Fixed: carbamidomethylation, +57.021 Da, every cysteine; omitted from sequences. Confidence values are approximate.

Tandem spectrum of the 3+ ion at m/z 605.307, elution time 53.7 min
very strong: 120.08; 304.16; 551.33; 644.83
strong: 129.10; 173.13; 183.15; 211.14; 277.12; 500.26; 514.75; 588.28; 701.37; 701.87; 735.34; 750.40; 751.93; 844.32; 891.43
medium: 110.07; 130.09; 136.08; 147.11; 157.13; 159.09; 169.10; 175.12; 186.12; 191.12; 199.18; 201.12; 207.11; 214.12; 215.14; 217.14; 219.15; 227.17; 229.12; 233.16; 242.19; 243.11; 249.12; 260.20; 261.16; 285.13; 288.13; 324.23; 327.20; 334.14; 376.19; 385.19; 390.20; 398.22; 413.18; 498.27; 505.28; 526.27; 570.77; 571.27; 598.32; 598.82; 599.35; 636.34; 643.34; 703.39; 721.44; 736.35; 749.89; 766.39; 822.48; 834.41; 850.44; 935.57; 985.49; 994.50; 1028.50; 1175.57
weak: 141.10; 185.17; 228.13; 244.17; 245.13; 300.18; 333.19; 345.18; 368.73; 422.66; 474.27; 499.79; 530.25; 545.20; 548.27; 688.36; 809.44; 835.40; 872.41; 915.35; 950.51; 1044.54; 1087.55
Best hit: [Gln->pyro-Glu]-QGFPIIFHGVMGKDER (0.99)
PTMs: cyclisation to pyroglutamate on the N-terminus; Formula: C83H124N22O22S; Calculated monoisotopic mass: 1812.8981 Da; Order not shown by the fragments: Q1-F3, M11-D14
Matched peaks:
ion	m/z
imm. F	120.08
y2	304.16
y11 2+	644.83
y8	891.43
y9 2+	514.75
y13 3+	500.26
y10 2+	588.28
y13 2+ 13C	750.40
y12 2+ 13C	701.87
y12 2+	701.37
y6	735.34
imm. H	110.07
y1	175.12
y13 2+	749.89
b4	413.18
y9	1028.50
a5	498.27
int. IFH	398.22
y7	834.41
a4	385.19
a3	288.13
int. PII	324.23
b5	526.27
y4-NH3	530.25

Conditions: The specimen is from Homo sapiens. The peptides result from digestion with trypsin. Method used for fragmentation: HCD.